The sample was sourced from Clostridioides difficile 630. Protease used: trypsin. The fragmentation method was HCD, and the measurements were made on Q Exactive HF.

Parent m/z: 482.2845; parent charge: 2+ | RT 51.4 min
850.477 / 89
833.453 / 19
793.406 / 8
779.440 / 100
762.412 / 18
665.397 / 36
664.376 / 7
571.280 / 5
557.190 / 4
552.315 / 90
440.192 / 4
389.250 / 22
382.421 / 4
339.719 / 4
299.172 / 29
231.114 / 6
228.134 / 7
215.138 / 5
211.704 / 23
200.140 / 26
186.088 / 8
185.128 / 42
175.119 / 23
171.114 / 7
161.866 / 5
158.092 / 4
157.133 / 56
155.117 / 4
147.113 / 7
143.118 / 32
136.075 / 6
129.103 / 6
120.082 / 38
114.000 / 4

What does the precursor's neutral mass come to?
962.554 Da, found by subtracting 1.00728 from the m/z and multiplying the difference by 2.

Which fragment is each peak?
{"y1": 175.119, "y3": 389.250, "y4": 552.315, "y5": 665.397, "y6": 779.440, "y7": 850.477, "b2": 185.128, "b3": 299.172, "y1-NH3": 158.092, "y6-NH3": 762.412, "y7-NH3": 833.453, "a2": 157.133, "internal AN": 186.088, "internal NI-CO": 200.140, "internal TL": 215.138, "internal NI": 228.134, "imm(Y)": 136.075}

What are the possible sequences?
#1 IANIYTLR (very strong)

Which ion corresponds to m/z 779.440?
The peak at m/z 779.440 comes from y6, that is, the last 6 residues (NIYTLR), charge 1+.

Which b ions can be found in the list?
b2 and b3.

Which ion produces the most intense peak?
m/z 779.440, ion y6, the last 6 residues (NIYTLR), charge 1+.